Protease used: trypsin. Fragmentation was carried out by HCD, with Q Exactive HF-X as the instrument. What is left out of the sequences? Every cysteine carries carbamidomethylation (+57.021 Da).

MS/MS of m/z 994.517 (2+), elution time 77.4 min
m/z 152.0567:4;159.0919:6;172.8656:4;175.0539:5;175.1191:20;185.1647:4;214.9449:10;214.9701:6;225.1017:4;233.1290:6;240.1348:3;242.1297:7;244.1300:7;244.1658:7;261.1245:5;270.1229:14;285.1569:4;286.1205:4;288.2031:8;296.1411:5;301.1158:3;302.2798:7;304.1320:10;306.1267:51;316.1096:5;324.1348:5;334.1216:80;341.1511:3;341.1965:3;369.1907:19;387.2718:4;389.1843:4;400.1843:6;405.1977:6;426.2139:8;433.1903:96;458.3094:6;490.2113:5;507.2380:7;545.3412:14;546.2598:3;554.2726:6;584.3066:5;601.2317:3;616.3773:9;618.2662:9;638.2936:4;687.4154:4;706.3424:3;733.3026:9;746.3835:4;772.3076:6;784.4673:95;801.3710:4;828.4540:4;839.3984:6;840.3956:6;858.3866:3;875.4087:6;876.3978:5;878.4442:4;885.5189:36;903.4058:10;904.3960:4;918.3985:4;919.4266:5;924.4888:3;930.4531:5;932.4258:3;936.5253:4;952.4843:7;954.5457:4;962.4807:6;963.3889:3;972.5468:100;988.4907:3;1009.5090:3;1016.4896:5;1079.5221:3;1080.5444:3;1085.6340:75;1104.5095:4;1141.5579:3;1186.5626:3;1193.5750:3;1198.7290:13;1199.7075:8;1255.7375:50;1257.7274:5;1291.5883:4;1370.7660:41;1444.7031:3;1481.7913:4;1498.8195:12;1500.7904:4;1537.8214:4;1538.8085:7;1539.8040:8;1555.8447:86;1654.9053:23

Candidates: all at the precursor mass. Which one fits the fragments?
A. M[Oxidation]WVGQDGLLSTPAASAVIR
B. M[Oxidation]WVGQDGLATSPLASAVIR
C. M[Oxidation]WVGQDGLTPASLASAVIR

The peptide is M[Oxidation]WVGQDGLLSTPAASAVIR (A). b and y ions that find a matching peak: 23 for A, 19 for B and 19 for C.

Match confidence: 0.99
Peak identities: 175.1191 y1, 288.2031 y2, 387.2718 y3, 458.3094 y4, 545.3412 y5, 616.3773 y6, 687.4154 y7, 784.4673 y8, 885.5189 y9, 972.5468 y10, 1085.6340 y11, 1255.7375 y13, 1370.7660 y14, 1498.8195 y15, 1555.8447 y16, 1654.9053 y17, 334.1216 b2, 433.1903 b3, 490.2113 b4, 618.2662 b5, 733.3026 b6, 903.4058 b8, 1016.4896 b9, 954.5457 y10-H2O, 1481.7913 y15-NH3, 1537.8214 y16-H2O, 1538.8085 y16-NH3, 270.1229 b2-CH4SO, 316.1096 b2-H2O, 369.1907 b3-CH4SO, 426.2139 b4-CH4SO, 554.2726 b5-CH4SO, 772.3076 b7-H2O, 952.4843 b9-CH4SO, 1186.5626 b11-H2O, 306.1267 a2, 405.1977 a3, 875.4087 a8, 988.4907 a9, 240.1348 int(PAA), 285.1569 int(VGQ), 301.1158 int(GQD), 400.1843 int(VGQD), 159.0919 immonium W, 1539.8040 y16-NH3 13C